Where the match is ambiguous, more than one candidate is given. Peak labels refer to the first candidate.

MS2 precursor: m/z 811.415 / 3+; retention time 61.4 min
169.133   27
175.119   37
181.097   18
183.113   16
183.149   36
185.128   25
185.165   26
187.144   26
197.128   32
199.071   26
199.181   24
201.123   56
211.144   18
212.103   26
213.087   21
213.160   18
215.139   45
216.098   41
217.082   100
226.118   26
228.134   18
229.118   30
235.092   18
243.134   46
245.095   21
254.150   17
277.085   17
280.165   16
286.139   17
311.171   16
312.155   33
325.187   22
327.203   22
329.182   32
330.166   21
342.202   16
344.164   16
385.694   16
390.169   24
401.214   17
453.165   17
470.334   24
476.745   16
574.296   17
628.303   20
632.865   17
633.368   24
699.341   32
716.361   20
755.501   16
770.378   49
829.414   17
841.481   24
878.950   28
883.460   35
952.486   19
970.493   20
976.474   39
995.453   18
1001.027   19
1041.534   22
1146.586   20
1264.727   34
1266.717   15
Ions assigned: y2 at 235.092, b7 at 628.303, b8 at 699.341, b9 at 770.378, b9²⁺ at 385.694, b10 at 883.460, b11 at 970.493, b12 at 1041.534, b17²⁺ at 829.414, b18²⁺ at 878.950, y2-H2O at 217.082, y3-H2O at 330.166, b11-H2O at 952.486, b11-H2O²⁺ at 476.745, int LSQ-H2O at 311.171, int INV at 327.203, int LSQ at 329.182, int LEM[Oxidation] at 390.169
Assignment: AGNKGAEAALSALEM[Oxidation]INVLSQIES
Match probability: 0.90
Chemical formula: C102H174N28O38S
Share of listed intensity explained: 31%
Observed mass: 2431.223 Da

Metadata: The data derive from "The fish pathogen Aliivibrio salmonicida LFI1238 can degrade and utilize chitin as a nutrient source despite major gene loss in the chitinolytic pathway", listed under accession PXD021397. Species of origin: Aliivibrio salmonicida LFI1238. Experimental condition: strain: LFI1238; medium: minimal medium with 1% beta-chitin as sole carbon source; time: mid-exponential phase. enzyme=trypsin. For these measurements the instrument was Q Exactive and fragmentation was done by HCD.